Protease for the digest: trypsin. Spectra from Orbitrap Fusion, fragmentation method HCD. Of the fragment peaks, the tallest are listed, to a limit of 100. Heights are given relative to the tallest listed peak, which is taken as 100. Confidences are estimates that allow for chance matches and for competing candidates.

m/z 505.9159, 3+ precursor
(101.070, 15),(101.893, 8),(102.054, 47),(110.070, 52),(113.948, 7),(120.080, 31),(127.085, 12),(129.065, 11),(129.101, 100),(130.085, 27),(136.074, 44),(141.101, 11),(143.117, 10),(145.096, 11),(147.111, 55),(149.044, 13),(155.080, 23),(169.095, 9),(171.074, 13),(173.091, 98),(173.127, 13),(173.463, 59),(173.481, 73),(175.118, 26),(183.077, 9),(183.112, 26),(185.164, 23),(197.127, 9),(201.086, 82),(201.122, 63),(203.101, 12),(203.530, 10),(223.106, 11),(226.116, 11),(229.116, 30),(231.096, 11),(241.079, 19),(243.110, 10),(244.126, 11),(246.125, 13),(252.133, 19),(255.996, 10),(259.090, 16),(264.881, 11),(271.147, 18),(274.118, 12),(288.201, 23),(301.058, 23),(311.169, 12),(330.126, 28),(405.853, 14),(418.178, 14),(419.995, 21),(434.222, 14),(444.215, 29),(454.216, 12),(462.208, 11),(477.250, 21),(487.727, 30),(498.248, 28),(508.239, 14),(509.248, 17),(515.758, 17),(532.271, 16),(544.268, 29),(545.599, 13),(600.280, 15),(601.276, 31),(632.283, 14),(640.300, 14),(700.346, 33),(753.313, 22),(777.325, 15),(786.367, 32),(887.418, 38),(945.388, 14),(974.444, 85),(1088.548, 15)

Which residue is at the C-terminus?
Residue: lysine (K).

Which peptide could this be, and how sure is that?
AEEVLSTEQSHASK (99%)

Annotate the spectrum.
{"101.070": "immonium Q", "102.054": "immonium E", "110.070": "immonium H", "129.101": "y1-H2O", "130.085": "y1-NH3", "147.111": "y1", "173.091": "a2", "183.077": "b2-H2O", "201.086": "b2", "330.126": "b3", "444.215": "y8^2", "487.727": "y9^2", "544.268": "y10^2", "640.300": "y6-NH3", "786.367": "y7", "887.418": "y8", "974.444": "y9"}

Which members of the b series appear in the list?
b2 and b3.

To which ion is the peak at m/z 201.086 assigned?
The peak at m/z 201.086 is assigned to b2, which represents the first 2 residues (AE), charge 1+.